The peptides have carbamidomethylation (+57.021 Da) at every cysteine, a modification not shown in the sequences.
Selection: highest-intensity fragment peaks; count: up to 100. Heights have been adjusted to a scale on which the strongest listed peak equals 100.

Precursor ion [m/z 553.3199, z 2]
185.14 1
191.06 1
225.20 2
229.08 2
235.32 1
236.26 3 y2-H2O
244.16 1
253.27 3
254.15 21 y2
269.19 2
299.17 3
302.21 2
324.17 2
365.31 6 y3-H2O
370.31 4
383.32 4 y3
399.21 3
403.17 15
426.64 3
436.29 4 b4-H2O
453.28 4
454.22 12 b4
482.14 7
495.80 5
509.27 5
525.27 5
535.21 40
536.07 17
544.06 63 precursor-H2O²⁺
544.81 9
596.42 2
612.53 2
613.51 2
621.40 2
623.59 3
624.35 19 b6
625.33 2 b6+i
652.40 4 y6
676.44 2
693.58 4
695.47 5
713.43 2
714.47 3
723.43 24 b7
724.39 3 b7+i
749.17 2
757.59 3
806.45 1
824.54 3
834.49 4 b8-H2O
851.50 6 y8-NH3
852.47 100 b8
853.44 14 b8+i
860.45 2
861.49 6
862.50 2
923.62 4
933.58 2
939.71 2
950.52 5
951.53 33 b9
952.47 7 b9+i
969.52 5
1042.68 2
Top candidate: R[Label:13C(6)15N(4)]ASEGIVEVK[Label:13C(6)15N(2)]
Chance of being right: 99%
Calculated mass: 1104.6258 Da | Share of listed intensity explained: 62% | Bonds covered: 5 of 9 | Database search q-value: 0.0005 | Protein: Proline--tRNA ligase (proS, A6QGG3) | Protein positions: 531-540 | Taxon: Staphylococcus aureus | Precursor neutral mass: 1104.625 Da | Residues the ladder does not order: R1-E4, G5-I6

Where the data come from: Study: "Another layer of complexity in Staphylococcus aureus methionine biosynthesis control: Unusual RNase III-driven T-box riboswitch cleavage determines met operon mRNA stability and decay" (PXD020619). Sample species: Staphylococcus aureus subsp. aureus str. Newman. Glass-bead lysis, TCEP reduction, iodoacetamide alkylation, tryptic in-solution digest, C18 ZipTip desalting; nanoLC (20 cm C18, 180 min acetonitrile gradient) on Orbitrap Elite/Velos Pro, full scan at 60,000 resolution, top-20 CID MS/MS in ion trap. Sample details: strain: Newman; material: cells; medium: chemically defined medium without methionine; treatment: methionine addition after methionine deprivation; dose: 10 mM methionine. Digested with trypsin. Fragment tolerance: 0.5 m/z.